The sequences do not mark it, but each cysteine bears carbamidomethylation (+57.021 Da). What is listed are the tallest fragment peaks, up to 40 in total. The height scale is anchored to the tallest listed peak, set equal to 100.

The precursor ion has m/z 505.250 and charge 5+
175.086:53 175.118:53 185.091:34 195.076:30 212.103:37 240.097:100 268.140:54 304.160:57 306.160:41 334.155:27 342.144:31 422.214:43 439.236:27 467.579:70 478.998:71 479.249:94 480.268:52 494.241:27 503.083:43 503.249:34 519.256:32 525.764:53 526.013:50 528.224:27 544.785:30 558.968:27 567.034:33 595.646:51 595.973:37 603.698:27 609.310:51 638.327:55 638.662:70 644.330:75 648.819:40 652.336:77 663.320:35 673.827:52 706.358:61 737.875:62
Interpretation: EQFWEQ(deam)AKKEEELRKEEER
Certainty: possible
Other candidates: EQFWEQAKKEEELRKEEER via the M+1 peak, unlikely; EQ(deam)FWEQAKKEEELRKEEER, unlikely
From protein: Drebrin (DBN1, Q16643) | Location: 178-196 | Taxon: Homo sapiens | Precursor neutral mass: 2521.214 Da
Explained peaks (first sequence):
175.118 y1
240.097 b2-18
304.160 y2
480.268 y7^2+
544.785 y8^2+
609.310 y9^2+
673.827 y10^2+
737.875 y11^2+

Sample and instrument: The sample comes from Homo sapiens. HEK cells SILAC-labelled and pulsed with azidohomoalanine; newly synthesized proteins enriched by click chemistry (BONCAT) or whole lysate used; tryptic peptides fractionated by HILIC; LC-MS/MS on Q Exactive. Sample details: material: cultured cells; fraction: HILIC fraction 13. Digest: trypsin. Note that fragmentation was by HCD.